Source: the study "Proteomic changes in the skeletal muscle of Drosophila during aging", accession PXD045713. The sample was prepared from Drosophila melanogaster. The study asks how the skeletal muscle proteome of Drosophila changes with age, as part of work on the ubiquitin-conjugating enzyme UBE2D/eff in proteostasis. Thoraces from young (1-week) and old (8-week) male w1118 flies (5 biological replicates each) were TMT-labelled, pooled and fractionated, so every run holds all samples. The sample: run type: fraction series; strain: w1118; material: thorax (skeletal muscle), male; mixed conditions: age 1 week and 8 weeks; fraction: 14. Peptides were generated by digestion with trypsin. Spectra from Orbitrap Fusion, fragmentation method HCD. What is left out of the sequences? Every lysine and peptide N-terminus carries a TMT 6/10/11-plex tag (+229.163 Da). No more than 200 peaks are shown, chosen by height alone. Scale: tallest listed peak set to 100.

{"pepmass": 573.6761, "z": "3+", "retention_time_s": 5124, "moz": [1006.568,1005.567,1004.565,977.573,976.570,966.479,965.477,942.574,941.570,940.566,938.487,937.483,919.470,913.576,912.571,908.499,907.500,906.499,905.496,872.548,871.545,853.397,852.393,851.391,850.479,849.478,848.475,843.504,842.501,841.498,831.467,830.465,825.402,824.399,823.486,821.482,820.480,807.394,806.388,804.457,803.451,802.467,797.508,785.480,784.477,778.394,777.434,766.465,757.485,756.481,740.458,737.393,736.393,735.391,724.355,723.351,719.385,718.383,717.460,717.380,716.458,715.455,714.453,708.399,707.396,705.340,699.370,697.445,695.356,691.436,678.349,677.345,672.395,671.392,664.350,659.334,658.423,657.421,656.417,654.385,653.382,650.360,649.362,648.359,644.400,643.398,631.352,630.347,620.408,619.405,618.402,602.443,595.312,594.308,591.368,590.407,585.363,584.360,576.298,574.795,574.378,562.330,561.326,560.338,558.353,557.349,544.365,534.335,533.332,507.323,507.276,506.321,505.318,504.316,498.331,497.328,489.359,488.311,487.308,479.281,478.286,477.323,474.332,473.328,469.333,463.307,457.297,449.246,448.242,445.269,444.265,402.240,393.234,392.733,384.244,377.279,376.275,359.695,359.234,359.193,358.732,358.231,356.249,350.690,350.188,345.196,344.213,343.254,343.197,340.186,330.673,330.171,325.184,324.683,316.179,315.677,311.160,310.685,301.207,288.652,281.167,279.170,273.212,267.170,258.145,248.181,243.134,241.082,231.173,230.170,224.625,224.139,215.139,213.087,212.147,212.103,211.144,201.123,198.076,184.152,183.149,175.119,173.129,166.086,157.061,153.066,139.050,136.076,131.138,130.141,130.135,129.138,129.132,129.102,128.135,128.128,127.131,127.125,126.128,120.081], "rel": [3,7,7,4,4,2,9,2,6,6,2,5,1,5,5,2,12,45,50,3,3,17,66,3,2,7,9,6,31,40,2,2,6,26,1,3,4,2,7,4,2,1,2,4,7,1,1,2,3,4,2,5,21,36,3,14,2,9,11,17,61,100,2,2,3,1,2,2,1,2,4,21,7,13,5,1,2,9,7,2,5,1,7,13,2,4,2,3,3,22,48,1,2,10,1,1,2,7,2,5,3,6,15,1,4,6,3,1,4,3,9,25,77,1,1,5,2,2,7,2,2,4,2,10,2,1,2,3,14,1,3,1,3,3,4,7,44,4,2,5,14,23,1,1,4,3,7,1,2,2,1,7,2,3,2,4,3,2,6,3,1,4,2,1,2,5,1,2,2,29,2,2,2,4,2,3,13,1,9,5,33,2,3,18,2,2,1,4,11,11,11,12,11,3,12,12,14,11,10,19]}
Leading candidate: AM[+15.9949]LSSIGVPLEK (prob. 99%)
Mods: oxidation on M2
Calculated monoisotopic mass: 1718.0054 Da
Precursor error: +0.6 ppm
Matched intensity: 70%
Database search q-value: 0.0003
Protein match: Tyrosine--tRNA ligase (TyrRS, Q9VV60)
Protein positions: 102-113
Protein's organism: Drosophila melanogaster
Measured neutral mass: 1718.006 Da
Residues the ladder does not order: none
Fragment matches:
ion	m/z
reporter	126.128
reporter	127.125
reporter	127.131
reporter	128.128
reporter	128.135
reporter	129.132
reporter	129.138
reporter	130.135
reporter	130.141
reporter	131.138
int(LS-CO)	173.129
int(PL-CO)	183.149
int(PL-CO) M+1	184.152
int(LS)	201.123
int(PL)	211.144
int(PL) M+1	212.147
int(LE-CO)	215.139
intact tag	230.170
intact tag M+1	231.173
int(LE)	243.134
int(SIG)	258.145
a1	273.212
b1	301.207
int(PLE)	340.186
y4++	358.231
y4++ M+1	358.732
y4++ M+2	359.234
y1	376.275
y1 M+1	377.279
b2-CH4SO	384.244
b2	448.242
b2 M+1	449.246
y2-H2O	487.308
y2-H2O M+1	488.311
b3-CH4SO	497.328
b3-CH4SO M+1	498.331
y2	505.318
y2 M+1	506.321
y2 M+2	507.323
a3	533.332
a3 M+1	534.335
b3	561.326
b3 M+1	562.330
b4-CH4SO	584.360
b4-CH4SO M+1	585.363
y3	618.402
y3 M+1	619.405
y3 M+2	620.408
b4-H2O	630.347
b4-H2O M+1	631.352
b4	648.359
b4 M+1	649.362
b4 M+2	650.360
b5-CH4SO	671.392
b5-CH4SO M+1	672.395
y4-H2O	697.445
a5	707.396
a5 M+1	708.399
y4	715.455
y4 M+1	716.458
b5-H2O	717.380
y4 M+2	717.460
b5-H2O M+1	718.383
b5-H2O M+2	719.385
b5	735.391
b5 M+1	736.393
b5 M+2	737.393
b6-CH4SO	784.477
b6-CH4SO M+1	785.480
a6	820.480
a6 M+1	821.482
b6-H2O	830.465
b6-H2O M+1	831.467
b7-CH4SO	841.498
b7-CH4SO M+1	842.501
b7-CH4SO M+2	843.504
b6	848.475
b6 M+1	849.478
b6 M+2	850.479
y6	871.545
y6 M+1	872.548
b7	905.496
b7 M+1	906.499
b7 M+2	907.500
b7 M+3	908.499
b8-CH4SO	940.566
b8-CH4SO M+1	941.570
b8-CH4SO M+2	942.574
a8	976.570
a8 M+1	977.573
b8	1004.565
b8 M+1	1005.567
b8 M+2	1006.568